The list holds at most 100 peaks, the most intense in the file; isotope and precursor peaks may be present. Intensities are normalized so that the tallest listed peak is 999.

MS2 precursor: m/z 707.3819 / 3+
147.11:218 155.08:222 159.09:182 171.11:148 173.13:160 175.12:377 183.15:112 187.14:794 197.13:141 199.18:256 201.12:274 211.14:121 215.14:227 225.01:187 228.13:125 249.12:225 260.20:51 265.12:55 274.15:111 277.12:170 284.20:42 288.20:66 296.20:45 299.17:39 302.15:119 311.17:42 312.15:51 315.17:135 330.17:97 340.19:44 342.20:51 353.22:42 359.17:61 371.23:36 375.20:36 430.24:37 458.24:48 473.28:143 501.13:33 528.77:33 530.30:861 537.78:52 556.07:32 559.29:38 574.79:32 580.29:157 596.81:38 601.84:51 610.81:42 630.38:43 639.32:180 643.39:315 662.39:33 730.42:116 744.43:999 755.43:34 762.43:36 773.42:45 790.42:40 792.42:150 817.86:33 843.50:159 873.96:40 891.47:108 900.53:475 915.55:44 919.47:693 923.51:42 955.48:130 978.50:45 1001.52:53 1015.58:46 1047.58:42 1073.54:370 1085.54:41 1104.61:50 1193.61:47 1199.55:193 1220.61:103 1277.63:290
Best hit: FEFRPLEPGFGVTIGNALR, 99%
Molecular formula: C99H150N26O26
Share of listed intensity explained: 74%
Cleavages seen: 14 of 18
Order not fixed by the main ion series: F1-E2, F3-R4, P5-L6, N16-A17
Ion assignments:
m/z 175.12: y1+
m/z 288.20: y2+
m/z 473.28: y4+
m/z 530.30: y5+
m/z 643.39: y6+
m/z 744.43: y7+
m/z 843.50: y8+
m/z 900.53: y9+
m/z 1047.58: y10+
m/z 1104.61: y11+
m/z 277.12: b2+
m/z 580.29: b4+
m/z 790.42: b6+
m/z 919.47: b7+
m/z 1073.54: b9+
m/z 1220.61: b10+
m/z 610.81: b10++
m/z 1277.63: b11+
m/z 639.32: b11++
m/z 330.17: b5-H2O++
m/z 249.12: a2+
m/z 762.43: a6+
m/z 891.47: a7+
m/z 155.08: PG internal
m/z 171.11: IG internal
m/z 173.13: VT-CO internal
m/z 183.15: PL-CO internal
m/z 187.14: TI-CO internal
m/z 197.13: TI-H2O internal
m/z 201.12: VT internal
m/z 211.14: PL internal
m/z 215.14: TI internal
m/z 299.17: NAL internal
m/z 302.15: PGF internal
m/z 340.19: PLE internal
m/z 359.17: PGFG internal
m/z 371.23: GVTI internal
m/z 458.24: PGFGV internal
m/z 559.29: PGFGVT internal

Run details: Proteins were digested with trypsin. For these measurements the instrument was Q Exactive HF.